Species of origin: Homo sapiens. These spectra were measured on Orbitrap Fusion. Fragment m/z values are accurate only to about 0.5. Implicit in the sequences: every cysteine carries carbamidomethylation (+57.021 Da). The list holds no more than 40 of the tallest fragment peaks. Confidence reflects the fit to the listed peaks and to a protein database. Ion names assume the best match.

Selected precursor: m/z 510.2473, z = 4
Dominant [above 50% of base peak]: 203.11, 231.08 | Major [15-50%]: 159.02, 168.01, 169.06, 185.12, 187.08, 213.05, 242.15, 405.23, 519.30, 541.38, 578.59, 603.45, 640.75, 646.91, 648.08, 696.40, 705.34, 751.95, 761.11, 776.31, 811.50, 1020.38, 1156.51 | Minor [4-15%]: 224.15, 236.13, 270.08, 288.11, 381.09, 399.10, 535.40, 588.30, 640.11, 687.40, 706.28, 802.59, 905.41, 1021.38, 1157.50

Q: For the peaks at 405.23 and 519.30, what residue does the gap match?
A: The gap is 114.07, which matches asparagine (N), residue mass 114.04.

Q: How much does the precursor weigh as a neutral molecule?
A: Computed: 2036.960 Da. Method: (m/z − 1.00728) × 4.

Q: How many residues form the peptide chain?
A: Residue count: 18.

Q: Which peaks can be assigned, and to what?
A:
m/z 242.15: y2 +SK[+8.0142]
m/z 405.23: y3 +Y
m/z 519.30: y4 +N
m/z 705.34: y6 +GE
m/z 776.31: y7 +A
m/z 905.41: y8 +E
m/z 1020.38: y9 +D
m/z 1156.51: y10 +K[+8.0142]
m/z 646.91: y11^2 +K[+8.0142]
m/z 761.11: y13^2 +EV
m/z 811.50: y14^2 +T
m/z 541.38: y14^3
m/z 603.45: y16^3 +GE
m/z 231.08: b2 +TE
m/z 288.11: b3 +G
m/z 224.15: y2-18
m/z 802.59: y14-18^2
m/z 213.05: b2-18
m/z 270.08: b3-18
m/z 399.10: b4-18
m/z 203.11: a2
m/z 706.28: y6 isotope
m/z 1021.38: y9 isotope
m/z 1157.50: y10 isotope

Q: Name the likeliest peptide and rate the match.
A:
1. TEGETEVK[+8.0142]K[+8.0142]DEAGENYSK[+8.0142] 99%

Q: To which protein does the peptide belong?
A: Spermatid perinuclear RNA-binding protein (STRBP, Q96SI9), residues 58 to 75.

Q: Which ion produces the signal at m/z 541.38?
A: The signal at m/z 541.38 corresponds to y14^3, namely the last 14 residues (TEVKKDEAGENYSK), charge 3+.

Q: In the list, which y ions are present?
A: y2, y3, y4, y6, y7, y8, y9, y10, y11, y13, y14 and y16.